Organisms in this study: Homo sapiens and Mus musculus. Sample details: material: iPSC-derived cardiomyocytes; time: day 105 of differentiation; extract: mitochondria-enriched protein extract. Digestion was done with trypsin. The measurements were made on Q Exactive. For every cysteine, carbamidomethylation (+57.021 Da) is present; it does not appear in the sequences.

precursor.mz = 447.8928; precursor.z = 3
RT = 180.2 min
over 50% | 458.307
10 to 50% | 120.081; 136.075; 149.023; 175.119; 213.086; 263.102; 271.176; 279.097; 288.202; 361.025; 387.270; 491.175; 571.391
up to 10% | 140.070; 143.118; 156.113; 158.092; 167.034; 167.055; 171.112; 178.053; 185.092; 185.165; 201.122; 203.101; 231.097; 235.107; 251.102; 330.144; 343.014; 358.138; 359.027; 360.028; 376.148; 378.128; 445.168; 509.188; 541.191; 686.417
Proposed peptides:
- ETYDFDIAVLR, 99%
Precursor error: -3.5 ppm | Bond coverage: 8 of 10 | Protein: Coagulation factor X (F10, P00742) | Species: Homo sapiens
Assignments: immonium F = 120.081 | immonium Y = 136.075 | int(AV-CO) = 143.118 | y1-NH3 = 158.092 | int(AV) = 171.112 | y1 = 175.119 | a2 = 203.101 | b2-H2O = 213.086 | b2 = 231.097 | int(DF-CO) = 235.107 | int(YD-CO) = 251.102 | int(DF) = 263.102 | y2-NH3 = 271.176 | int(YD) = 279.097 | y2 = 288.202 | b3-H2O = 376.148 | int(DFD) = 378.128 | y3 = 387.270 | y4 = 458.307 | b4-H2O = 491.175 | b4 = 509.188 | int(YDFD) = 541.191 | y5 = 571.391 | y6 = 686.417